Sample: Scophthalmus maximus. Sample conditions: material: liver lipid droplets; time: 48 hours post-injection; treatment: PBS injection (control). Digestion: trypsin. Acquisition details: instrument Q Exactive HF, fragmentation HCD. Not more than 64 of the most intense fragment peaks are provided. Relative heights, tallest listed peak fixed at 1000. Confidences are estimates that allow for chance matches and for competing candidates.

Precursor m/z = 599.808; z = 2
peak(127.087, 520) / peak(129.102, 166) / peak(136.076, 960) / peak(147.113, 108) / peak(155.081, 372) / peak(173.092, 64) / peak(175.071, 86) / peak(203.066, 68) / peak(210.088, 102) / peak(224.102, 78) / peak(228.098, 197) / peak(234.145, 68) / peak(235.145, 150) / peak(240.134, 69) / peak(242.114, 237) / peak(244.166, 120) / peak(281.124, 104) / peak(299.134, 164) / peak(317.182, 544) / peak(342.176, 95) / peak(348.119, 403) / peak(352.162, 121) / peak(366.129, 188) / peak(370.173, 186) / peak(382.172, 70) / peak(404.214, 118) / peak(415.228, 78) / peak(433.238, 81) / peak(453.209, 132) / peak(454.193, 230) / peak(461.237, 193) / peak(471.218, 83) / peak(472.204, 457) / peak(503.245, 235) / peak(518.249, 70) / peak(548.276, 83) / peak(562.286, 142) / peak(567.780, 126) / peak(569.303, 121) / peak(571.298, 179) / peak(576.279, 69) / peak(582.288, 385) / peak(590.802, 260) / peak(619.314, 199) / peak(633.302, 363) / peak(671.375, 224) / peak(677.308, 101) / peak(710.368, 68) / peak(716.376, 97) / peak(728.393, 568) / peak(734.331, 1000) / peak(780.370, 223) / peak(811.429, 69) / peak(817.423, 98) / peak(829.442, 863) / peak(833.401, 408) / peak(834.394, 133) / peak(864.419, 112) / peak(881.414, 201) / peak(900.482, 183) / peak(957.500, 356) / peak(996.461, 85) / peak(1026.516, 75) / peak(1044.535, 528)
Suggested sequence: GPSGATGPLGSP(ox)GK
Assignment confidence: 75%
Competing matches: -
Assignments: [(147.113, "y1 +K"), (317.182, "y3 +P(ox)G"), (404.214, "y4 +S"), (461.237, "y5 +G"), (671.375, "y7 +PL"), (728.393, "y8 +G"), (829.442, "y9 +T"), (415.228, "y9++"), (900.482, "y10 +A"), (957.500, "y11 +G"), (1044.535, "y12 +S"), (571.298, "y13++ +P"), (155.081, "b2 +GP"), (242.114, "b3 +S"), (299.134, "b4 +G"), (370.173, "b5 +A"), (471.218, "b6 +T"), (129.102, "y1-H2O"), (811.429, "y9-H2O"), (1026.516, "y12-H2O"), (562.286, "y13-H2O++"), (224.102, "b3-H2O"), (281.124, "b4-H2O"), (352.162, "b5-H2O"), (453.209, "b6-H2O"), (864.419, "b11-H2O"), (127.087, "a2"), (342.176, "a5"), (590.802, "p-H2O++"), (173.092, "int. AT")]